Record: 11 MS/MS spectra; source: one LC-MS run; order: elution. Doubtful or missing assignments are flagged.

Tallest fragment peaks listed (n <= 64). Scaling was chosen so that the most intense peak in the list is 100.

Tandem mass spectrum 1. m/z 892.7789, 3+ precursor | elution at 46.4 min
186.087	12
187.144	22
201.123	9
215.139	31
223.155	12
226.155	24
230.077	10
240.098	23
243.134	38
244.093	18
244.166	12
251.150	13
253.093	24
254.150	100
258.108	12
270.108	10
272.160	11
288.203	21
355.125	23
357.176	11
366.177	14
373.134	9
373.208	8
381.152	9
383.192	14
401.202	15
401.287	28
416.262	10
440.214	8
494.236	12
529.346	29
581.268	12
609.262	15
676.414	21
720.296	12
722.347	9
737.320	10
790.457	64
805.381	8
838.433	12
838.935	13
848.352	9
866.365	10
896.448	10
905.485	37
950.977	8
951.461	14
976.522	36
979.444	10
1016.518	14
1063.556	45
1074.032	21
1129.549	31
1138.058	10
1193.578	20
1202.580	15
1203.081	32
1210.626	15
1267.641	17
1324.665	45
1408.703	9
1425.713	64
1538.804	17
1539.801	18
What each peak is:
254.150 → b3-H2O
790.457 → y6
1425.713 → y13
1324.665 → y12
1063.556 → y9
243.134 → internal IE
905.485 → y7
976.522 → y8
1203.081 → y21²⁺+i
215.139 → internal TI
1129.549 → y20-NH3²⁺
529.346 → y4
401.287 → y3
253.093 → internal DH
240.098 → internal EQ-H2O
355.125 → internal EQD-H2O
187.144 → internal TI-CO
288.203 → y2
676.414 → y5
1074.032 → y19²⁺
1539.801 → y14+i
244.093 → internal QD
1267.641 → y11
1538.804 → y14
401.202 → b4
1202.580 → y21²⁺
1210.626 → y10
951.461 → y17-NH3²⁺
383.192 → b4-H2O
366.177 → internal DHI
1016.518 → y18²⁺
838.935 → y15²⁺+i
251.150 → internal HI
244.166 → a3
494.236 → internal LQDH
258.108 → internal EQ
838.433 → y15²⁺
223.155 → internal HI-CO
357.176 → internal QDL
272.160 → b3
230.077 → internal DN
1138.058 → y20²⁺
381.152 → internal QDH
373.134 → internal EQD
950.977 → y17-H2O²⁺
373.208 → a4
Best match: GTIEQDLQDHITGGFSADNFQLIR with an M+1 precursor, 99%
Taxon: Vibrio anguillarum; Order not shown by the fragments: G1-I3, L7-D9, I23-R24

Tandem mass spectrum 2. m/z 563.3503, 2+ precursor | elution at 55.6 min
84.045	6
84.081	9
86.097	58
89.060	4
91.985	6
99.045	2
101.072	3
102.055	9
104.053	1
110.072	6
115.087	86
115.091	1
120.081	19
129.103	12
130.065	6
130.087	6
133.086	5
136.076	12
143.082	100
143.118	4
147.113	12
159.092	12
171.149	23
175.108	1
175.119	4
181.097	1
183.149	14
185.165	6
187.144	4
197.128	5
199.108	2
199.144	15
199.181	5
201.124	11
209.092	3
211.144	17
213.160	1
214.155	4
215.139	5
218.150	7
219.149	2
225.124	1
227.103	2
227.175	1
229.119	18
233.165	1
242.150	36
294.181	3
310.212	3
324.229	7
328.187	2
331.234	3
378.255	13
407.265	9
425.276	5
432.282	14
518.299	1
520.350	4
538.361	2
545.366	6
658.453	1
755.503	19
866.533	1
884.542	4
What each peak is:
143.082 → b1
115.087 → a1
86.097 → immonium L/I
242.150 → b2
755.503 → y7
229.119 → internal VE
211.144 → internal PL
432.282 → y4
183.149 → internal PL-CO
378.255 → y7²⁺
129.103 → y1-H2O
147.113 → y1
201.124 → y2-NH3
102.055 → immonium E
84.081 → immonium K-NH3
324.229 → internal PLI
218.150 → y2
84.045 → immonium E-H2O
130.087 → y1-NH3
545.366 → y5
197.128 → internal IT-H2O
215.139 → internal IT
425.276 → internal PLIT
199.181 → internal LI-CO
214.155 → a2
187.144 → internal IT-CO
884.542 → y8
331.234 → y3
209.092 → internal EP-H2O
227.103 → internal EP
199.108 → internal EP-CO
538.361 → internal PLITL
227.175 → internal LI
658.453 → y6
866.533 → y8-H2O
Best match: [Carbamyl]-VVEPLITLAK, 80%

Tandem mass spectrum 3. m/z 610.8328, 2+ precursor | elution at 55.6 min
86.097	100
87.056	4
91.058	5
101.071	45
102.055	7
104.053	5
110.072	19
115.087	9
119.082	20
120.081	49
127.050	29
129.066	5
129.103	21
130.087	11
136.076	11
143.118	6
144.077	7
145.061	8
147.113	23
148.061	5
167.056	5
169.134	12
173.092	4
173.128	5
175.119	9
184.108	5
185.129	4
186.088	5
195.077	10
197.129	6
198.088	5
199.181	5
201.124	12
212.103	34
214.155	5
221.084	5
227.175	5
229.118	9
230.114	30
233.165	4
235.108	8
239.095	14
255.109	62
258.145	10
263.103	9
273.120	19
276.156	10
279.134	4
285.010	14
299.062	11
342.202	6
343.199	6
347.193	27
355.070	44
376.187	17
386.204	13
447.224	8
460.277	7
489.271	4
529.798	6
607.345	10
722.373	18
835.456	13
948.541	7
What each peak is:
86.097 → immonium L/I
255.109 → b2-H2O
120.081 → immonium F
101.071 → immonium Q
347.193 → y3
147.113 → y1
129.103 → y1-H2O
273.120 → b2
722.373 → y6
376.187 → internal IDF
386.204 → b3
835.456 → y7
201.124 → internal ID-CO
130.087 → y1-NH3
258.145 → y2-H2O
276.156 → y2
607.345 → y5
263.103 → internal DF
229.118 → internal ID
235.108 → internal DF-CO
447.224 → internal DFIA
145.061 → b1
102.055 → immonium E
460.277 → y4
948.541 → y8
529.798 → y9-H2O²⁺
342.202 → internal LID
199.181 → internal LI-CO
227.175 → internal LI
489.271 → internal LIDF
185.129 → internal IA
Best match: [Carbamyl]-TQLIDFIAEK, 90%
Taxon: Vibrio anguillarum; Order not shown by the fragments: none

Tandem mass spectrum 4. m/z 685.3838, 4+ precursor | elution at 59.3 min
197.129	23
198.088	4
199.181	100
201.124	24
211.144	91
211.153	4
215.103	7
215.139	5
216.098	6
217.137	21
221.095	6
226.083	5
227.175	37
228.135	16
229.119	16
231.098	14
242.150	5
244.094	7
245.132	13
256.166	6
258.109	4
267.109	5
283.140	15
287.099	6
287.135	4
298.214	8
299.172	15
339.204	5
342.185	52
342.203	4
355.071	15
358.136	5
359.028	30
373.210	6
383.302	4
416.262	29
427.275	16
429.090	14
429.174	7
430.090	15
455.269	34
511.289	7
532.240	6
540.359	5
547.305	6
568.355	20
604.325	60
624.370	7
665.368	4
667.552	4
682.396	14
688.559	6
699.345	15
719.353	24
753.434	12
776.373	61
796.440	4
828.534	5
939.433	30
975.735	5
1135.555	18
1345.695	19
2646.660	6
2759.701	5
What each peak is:
199.181 → a2
776.373 → y7
604.325 → y5
342.185 → internal PLM
227.175 → b2
455.269 → internal IPLM
939.433 → y8
416.262 → y3
719.353 → y6
568.355 → b5
1345.695 → y12
1135.555 → y10
532.240 → internal PVYGD
547.305 → y4
540.359 → a5
342.203 → internal ILN[Deamidated]
Best match: LIPLMILN[Deamidated]ALDGKPLPVYGDGMQIR, 60%; alternatively LIPLMILNALDGKPLPVYGDGMQIR with an M+1 precursor, 30%

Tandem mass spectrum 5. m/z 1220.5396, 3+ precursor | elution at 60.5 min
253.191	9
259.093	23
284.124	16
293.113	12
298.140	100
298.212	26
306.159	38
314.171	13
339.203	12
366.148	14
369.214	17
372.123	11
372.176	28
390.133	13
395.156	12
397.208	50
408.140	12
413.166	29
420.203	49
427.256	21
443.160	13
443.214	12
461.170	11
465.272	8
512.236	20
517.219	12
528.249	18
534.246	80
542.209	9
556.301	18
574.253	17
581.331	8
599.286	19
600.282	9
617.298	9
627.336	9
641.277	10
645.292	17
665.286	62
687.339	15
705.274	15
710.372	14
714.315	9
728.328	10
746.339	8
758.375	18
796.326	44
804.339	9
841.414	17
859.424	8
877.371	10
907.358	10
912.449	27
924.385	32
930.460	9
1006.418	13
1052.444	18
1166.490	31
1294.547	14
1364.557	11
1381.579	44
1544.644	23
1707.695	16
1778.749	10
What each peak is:
298.140 → internal PAE
534.246 → y4
665.286 → y5
397.208 → internal PAEV
420.203 → y3
1381.579 → y11
796.326 → y6
306.159 → y2
924.385 → y7
1166.490 → y9
413.166 → internal EDPA
372.176 → internal IEE
912.449 → b9-H2O
298.212 → b3
1544.644 → y12
259.093 → internal EE
427.256 → b4
758.375 → b7
1052.444 → y8
556.301 → b5
841.414 → b8-H2O
284.124 → internal DPA
1707.695 → y13
687.339 → b6
1294.547 → y10
390.133 → internal EEM
293.113 → internal YE
408.140 → internal YED
517.219 → y4-NH3
1364.557 → y11-NH3
372.123 → internal EEM-H2O
461.170 → internal EEMA
907.358 → y7-NH3
1778.749 → y14
930.460 → b9
859.424 → b8
Best match: ALIEEMATAYEDPAEVM[Oxidation]AYYSQNQQMMNNMR with an M+1 precursor, 90%
Taxon: Vibrio anguillarum; Order not shown by the fragments: A1-I3, Y10-M17, M30-R31

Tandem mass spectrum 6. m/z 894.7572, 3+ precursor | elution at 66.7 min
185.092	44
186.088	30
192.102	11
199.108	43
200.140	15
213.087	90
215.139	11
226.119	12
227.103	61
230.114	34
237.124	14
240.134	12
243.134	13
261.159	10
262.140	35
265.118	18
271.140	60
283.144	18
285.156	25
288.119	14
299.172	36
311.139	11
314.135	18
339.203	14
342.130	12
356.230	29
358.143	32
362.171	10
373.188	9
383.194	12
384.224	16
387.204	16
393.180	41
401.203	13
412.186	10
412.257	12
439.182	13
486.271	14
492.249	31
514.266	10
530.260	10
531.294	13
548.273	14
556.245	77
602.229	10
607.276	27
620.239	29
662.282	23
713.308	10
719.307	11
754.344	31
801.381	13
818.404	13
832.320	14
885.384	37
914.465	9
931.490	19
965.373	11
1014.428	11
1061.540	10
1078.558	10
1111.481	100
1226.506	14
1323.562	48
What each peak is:
1111.481 → y9
556.245 → y9²⁺
271.140 → b3
393.180 → y3
885.384 → y7
262.140 → y2
358.143 → internal PEM
492.249 → y4
754.344 → y6
356.230 → a4
620.239 → internal PEMFD
607.276 → y5
285.156 → internal GNL
931.490 → b9
384.224 → b4
1226.506 → y10
288.119 → internal SAE
531.294 → b5
401.203 → internal SAEL
801.381 → b8-NH3
818.404 → b8
342.130 → internal DPE
1014.428 → y8
719.307 → internal PEMFDV
362.171 → internal FDV
1078.558 → b10
412.186 → internal FYT
1061.540 → b10-NH3
514.266 → b5-NH3
914.465 → b9-NH3
Best match: VGNLFSAELFYTP[Oxidation]DPEMFDVMDK with an M+1 precursor, 90%
Taxon: Vibrio anguillarum; Order not shown by the fragments: V1-N3, S6-E8, Y11-P13, D22-K23

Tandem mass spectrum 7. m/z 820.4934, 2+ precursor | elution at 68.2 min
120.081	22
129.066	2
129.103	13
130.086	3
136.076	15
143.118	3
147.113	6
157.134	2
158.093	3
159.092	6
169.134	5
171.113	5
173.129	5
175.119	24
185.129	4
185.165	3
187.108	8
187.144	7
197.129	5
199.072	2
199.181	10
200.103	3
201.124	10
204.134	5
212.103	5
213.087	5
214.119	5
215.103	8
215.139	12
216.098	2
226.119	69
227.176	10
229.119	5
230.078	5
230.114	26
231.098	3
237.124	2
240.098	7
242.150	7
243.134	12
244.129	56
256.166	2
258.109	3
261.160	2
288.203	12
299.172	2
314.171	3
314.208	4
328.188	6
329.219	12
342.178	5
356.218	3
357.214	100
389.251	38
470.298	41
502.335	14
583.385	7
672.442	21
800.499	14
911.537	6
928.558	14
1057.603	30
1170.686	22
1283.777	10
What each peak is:
357.214 → b3
226.119 → b2-H2O
244.129 → b2
470.298 → b4
389.251 → y3
1057.603 → y9
230.114 → internal EQ-CO
175.119 → y1
1170.686 → y10
672.442 → y6
502.335 → y4
800.499 → y7
928.558 → y8
243.134 → internal LE
329.219 → a3
215.139 → internal IT
288.203 → y2
199.181 → internal LL-CO
227.176 → internal LL
1283.777 → y11
583.385 → b5
187.144 → internal IT-CO
240.098 → internal EQ-H2O
911.537 → y8-NH3
197.129 → internal IT-H2O
171.113 → internal GL
158.093 → y1-NH3
143.118 → internal GL-CO
258.109 → internal EQ
356.218 → internal LLE
299.172 → internal QGL
Best match: [Carbamyl]-SLLLLEQQGLITLR, 90%
Order not shown by the fragments: S1-L2, G9-L10

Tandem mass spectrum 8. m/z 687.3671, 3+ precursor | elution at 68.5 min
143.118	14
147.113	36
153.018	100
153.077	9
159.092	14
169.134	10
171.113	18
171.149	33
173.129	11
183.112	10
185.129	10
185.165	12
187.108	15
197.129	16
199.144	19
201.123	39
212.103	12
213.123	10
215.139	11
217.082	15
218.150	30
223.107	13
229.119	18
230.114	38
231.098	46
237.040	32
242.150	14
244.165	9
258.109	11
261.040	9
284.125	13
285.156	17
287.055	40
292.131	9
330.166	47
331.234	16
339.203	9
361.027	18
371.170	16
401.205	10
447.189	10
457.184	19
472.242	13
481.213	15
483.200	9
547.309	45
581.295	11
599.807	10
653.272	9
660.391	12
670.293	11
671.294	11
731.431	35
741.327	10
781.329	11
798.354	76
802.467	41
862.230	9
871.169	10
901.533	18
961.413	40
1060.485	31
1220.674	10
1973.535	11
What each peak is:
798.354 → b7
330.166 → internal LSE
547.309 → y5
802.467 → y8
961.413 → b8
201.123 → y2-NH3
147.113 → y1
731.431 → y7
1060.485 → b9
218.150 → y2
457.184 → b3
901.533 → y9
285.156 → internal VNA
331.234 → y3
371.170 → b6²⁺
481.213 → b8²⁺
242.150 → internal VAA
660.391 → y6
670.293 → b5
781.329 → b7-NH3
401.205 → internal ALSE
741.327 → b6
292.131 → internal AGY
653.272 → b5-NH3
153.077 → a1
Best match: [Carbamyl]-HFEVNAGYVVVAALSELAK, 85%
Taxon: Vibrio anguillarum; Order not shown by the fragments: H1-E3, V4-N5, S15-E16

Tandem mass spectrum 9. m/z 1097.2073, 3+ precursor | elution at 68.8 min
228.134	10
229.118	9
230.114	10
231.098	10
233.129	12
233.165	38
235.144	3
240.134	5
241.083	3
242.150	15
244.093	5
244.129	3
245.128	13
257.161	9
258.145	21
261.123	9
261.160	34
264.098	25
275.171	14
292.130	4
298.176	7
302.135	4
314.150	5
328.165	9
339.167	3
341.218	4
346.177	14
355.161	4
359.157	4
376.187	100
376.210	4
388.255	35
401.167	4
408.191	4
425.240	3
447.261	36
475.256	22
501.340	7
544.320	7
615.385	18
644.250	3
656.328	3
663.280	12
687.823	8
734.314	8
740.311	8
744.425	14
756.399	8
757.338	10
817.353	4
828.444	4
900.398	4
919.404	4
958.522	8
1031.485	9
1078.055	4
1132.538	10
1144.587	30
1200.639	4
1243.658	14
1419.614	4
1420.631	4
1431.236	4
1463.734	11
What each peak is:
376.187 → b3
233.165 → a2
447.261 → a4
388.255 → y3
261.160 → b2
1144.587 → y10
475.256 → b4
258.145 → y2-NH3
615.385 → y5
242.150 → internal IQ
275.171 → y2
744.425 → y6
346.177 → internal PFT
1243.658 → y11
245.128 → internal PF
663.280 → internal PFTMAD
1463.734 → y13
228.134 → internal NI
231.098 → internal TE
257.161 → y2-H2O
229.118 → internal LD
328.165 → internal PFT-H2O
958.522 → y8
501.340 → y4
244.093 → internal EN
341.218 → internal NII
359.157 → internal ADAT
401.167 → internal VGED
292.130 → internal AGY
302.135 → internal TEA
425.240 → internal LDVP
Best match: FLDVPFTMADATTLTEAGYVGEDVENIIQK with an M+2 precursor, 90%
Taxon: Vibrio anguillarum; Order not shown by the fragments: F1-L2, P5-A17, G18-Y19, G21-E22, D23-V24, Q29-K30

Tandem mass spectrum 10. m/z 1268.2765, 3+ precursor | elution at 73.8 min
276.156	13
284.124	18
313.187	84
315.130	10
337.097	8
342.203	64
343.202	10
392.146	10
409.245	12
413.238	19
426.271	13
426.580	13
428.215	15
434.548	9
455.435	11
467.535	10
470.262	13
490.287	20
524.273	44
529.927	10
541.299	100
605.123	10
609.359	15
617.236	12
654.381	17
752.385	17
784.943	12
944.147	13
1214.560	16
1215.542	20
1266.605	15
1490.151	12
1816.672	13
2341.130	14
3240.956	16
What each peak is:
541.299 → b5
313.187 → internal IQA
342.203 → b3
524.273 → b5-NH3
490.287 → y4
284.124 → internal PDA
752.385 → y6
654.381 → b6
1214.560 → y10
1266.605 → y21²⁺
470.262 → b4
276.156 → y2
426.271 → internal IIQA
392.146 → internal EDF
Best match: DIIQALLEDGSDPDALYEIEHHLFAEDFDTLEK with an M+1 precursor, 90%
Taxon: Vibrio anguillarum; Order not shown by the fragments: D1-I3, L7-D12, P13-L23, F24-D27, F28-D29, T30-L31, E32-K33

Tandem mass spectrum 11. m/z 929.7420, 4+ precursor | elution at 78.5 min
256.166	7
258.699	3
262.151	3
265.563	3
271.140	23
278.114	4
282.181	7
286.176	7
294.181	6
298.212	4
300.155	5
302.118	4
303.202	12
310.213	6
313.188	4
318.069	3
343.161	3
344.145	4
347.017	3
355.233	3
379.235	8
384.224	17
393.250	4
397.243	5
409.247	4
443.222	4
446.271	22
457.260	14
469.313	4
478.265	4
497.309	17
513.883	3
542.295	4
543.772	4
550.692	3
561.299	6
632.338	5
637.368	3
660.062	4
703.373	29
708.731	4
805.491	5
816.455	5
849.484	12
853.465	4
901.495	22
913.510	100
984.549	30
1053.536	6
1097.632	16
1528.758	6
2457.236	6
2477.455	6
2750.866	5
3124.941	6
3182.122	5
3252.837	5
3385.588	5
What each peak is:
913.510 → y9
984.549 → y10
703.373 → y7
271.140 → b3
446.271 → y4
384.224 → b4
497.309 → b5
1097.632 → y11
457.260 → y9²⁺
282.181 → internal LAP
256.166 → internal IAA
561.299 → y5
310.213 → internal PLV
816.455 → y8
300.155 → internal DAL
397.243 → internal PLVS
632.338 → y6
344.145 → internal LDD
469.313 → a5
313.188 → internal AQL
278.114 → internal YN
637.368 → b7-H2O
355.233 → internal QLL
262.151 → y2
Best match: AAQLLGTM[Oxidation]QGGYNIEPLVSLLDDAELAPIAADALSR with an M+3 precursor, 85%
Taxon: Vibrio anguillarum; Order not shown by the fragments: A1-Q3, G6-E25, A33-L34, S35-R36

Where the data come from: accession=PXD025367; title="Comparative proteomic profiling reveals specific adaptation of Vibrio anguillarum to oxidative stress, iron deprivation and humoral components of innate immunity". organism=Vibrio anguillarum. The protease here was trypsin. Acquired on Q Exactive with HCD.